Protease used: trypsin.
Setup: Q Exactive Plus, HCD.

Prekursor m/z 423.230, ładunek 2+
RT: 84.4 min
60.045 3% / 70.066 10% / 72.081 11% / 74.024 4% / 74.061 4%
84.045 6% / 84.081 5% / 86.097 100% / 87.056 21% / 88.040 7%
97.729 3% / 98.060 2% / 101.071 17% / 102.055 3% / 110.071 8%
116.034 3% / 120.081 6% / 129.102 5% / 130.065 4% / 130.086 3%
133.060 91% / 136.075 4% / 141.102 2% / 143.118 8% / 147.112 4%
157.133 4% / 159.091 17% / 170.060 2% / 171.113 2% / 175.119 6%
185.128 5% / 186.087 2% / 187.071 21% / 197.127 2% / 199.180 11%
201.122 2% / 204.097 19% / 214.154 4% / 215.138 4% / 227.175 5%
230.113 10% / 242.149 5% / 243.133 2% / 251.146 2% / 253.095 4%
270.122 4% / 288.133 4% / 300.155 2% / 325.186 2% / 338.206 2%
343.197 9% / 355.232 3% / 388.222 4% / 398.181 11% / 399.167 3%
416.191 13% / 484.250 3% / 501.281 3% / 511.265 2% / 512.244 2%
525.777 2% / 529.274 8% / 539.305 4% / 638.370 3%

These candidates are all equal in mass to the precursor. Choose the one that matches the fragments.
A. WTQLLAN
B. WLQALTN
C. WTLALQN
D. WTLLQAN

A, that is, WTQLLAN. Count of matched b and y ions: 5 for A, 1 for B, 2 for C and 3 for D.

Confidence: 0.98
Annotation:
86.097  L/I immonium
133.060  y1
187.071  y2-NH3
87.056  N immonium
204.097  y2
101.071  Q immonium
159.091  W immonium
416.191  b3
398.181  b3-H2O
199.180  int(LL-CO)
230.113  int(TQ)
343.197  int(TQL)
529.274  b4
84.045  Q-NH3 immonium
227.175  int(LL)
185.128  int(LA)
242.149  int(QL)
214.154  int(QL-CO)
157.133  int(LA-CO)
270.122  b2-H2O
74.061  T immonium
288.133  b2
399.167  b3-NH3
355.232  int(QLL)
116.034  y1-NH3
501.281  a4
512.244  b4-NH3
186.087  y2-H2O
511.265  b4-H2O
300.155  y3-NH3
325.186  int(TQL-H2O)